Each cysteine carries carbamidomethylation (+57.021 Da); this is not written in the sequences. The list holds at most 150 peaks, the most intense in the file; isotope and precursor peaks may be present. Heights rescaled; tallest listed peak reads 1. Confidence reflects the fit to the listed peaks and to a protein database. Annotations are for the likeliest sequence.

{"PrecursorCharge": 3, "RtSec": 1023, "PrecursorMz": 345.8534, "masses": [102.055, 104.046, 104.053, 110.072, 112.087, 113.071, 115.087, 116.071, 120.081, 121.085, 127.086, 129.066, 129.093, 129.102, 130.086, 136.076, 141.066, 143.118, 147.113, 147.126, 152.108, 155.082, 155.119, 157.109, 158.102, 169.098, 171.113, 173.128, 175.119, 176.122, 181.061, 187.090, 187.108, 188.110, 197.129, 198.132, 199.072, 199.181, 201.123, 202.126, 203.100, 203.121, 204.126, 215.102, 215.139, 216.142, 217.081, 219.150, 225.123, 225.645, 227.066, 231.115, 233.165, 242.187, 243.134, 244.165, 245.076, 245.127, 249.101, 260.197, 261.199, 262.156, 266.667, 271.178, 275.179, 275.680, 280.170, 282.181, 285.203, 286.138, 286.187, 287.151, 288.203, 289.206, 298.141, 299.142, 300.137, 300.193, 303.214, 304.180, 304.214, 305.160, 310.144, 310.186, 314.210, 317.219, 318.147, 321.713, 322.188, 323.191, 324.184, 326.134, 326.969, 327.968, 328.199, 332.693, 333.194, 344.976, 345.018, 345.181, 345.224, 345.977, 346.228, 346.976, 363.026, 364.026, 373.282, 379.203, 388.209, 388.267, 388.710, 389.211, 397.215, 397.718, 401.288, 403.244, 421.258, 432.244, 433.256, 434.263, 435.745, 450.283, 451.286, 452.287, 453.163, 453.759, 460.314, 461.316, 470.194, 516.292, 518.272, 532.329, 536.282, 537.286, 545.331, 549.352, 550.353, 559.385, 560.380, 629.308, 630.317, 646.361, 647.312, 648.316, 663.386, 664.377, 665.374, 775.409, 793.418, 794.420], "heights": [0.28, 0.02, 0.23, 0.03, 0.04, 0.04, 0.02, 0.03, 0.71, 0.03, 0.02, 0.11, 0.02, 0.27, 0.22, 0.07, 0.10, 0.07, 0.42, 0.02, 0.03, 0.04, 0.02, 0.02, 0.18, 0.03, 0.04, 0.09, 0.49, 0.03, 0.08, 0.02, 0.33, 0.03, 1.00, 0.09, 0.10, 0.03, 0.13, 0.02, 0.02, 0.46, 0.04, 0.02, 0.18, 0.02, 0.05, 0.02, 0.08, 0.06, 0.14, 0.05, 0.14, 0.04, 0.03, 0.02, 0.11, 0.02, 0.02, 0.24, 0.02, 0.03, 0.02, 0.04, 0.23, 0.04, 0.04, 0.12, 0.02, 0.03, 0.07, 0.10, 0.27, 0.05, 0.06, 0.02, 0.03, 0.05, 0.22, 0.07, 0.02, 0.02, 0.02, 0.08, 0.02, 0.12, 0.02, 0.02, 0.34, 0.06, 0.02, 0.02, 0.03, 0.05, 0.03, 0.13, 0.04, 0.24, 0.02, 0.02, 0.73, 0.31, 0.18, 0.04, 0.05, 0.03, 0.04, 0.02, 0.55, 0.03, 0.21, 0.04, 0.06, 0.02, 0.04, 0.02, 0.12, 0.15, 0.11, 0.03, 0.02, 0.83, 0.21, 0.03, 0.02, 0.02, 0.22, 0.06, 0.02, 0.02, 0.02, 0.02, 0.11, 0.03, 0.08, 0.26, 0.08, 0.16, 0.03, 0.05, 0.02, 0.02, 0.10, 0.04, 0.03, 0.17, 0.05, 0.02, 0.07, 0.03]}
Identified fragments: 102.055 a1, 112.087 imm(R-NH3), 120.081 imm(F), 121.085 imm(F) iso1, 129.102 y1-H2O, 130.086 y1-NH3, 147.113 y1, 215.139 a2, 216.142 a2 iso1, 225.123 b2-H2O, 225.645 y3++, 243.134 b2, 266.667 y4-NH3++, 275.179 y4++, 275.680 y4++ iso1, 285.203 y2-H2O, 286.187 y2-NH3, 303.214 y2, 332.693 y5++, 333.194 y5++ iso1, 388.209 y6-H2O++, 388.710 y6-H2O++ iso1, 389.211 y6-H2O++ iso2, 397.215 y6++, 397.718 y6++ iso1, 403.244 int VFR, 433.256 y3-NH3, 434.263 y3-NH3 iso1, 450.283 y3, 451.286 y3 iso1, 452.287 y3 iso2, 453.759 y7++, 518.272 int DVFR, 532.329 y4-NH3, 549.352 y4, 550.353 y4 iso1, 646.361 y5-H2O, 664.377 y5, 775.409 y6-H2O, 793.418 y6, 794.420 y6 iso1
Candidates, best first:
1) ELEDVFRK - confident, 99%
Modifications: none
Precursor error: -1.2 ppm
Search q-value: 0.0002
Protein: cGAMP-activated phospholipase (capV, Q9KVG8)
Residues: 79-86
Organism: Vibrio cholerae
Precursor neutral mass: 1034.538 Da

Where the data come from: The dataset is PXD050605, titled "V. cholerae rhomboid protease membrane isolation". The sample was taken from Vibrio cholerae O1 biovar El Tor str. N16961. Conditions of this sample: strain: N16961; material: membrane fraction; fraction: gel band 10. The peptides come from proteins digested with trypsin. The data come from Orbitrap Fusion Lumos.